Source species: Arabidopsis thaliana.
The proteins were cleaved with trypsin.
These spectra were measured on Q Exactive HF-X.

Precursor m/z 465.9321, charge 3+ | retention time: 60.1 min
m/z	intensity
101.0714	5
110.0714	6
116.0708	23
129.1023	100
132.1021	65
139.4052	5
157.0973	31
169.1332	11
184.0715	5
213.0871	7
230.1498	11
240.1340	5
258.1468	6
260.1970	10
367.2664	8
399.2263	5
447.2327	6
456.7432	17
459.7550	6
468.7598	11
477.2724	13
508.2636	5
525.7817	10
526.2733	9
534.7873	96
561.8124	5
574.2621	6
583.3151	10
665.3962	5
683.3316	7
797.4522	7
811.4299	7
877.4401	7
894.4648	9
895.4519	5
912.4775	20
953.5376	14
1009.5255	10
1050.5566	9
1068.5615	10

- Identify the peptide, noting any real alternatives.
  GVTKKPDLNDPVL
Match probability: 0.99

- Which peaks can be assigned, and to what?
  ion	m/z
y1+ +L	132.1021
b2+ +GV	157.0973
b3+ +T	258.1468
b9+	953.5376
b9++	477.2724
b10+ +D	1068.5615
b10++	534.7873
b11++ +P	583.3151
b3-H2O+	240.1340
b9-NH3++	468.7598
b10-H2O+	1050.5566
b10-H2O++	525.7817
b10-NH3++	526.2733
a2+	129.1023
a3+	230.1498
PD internal	213.0871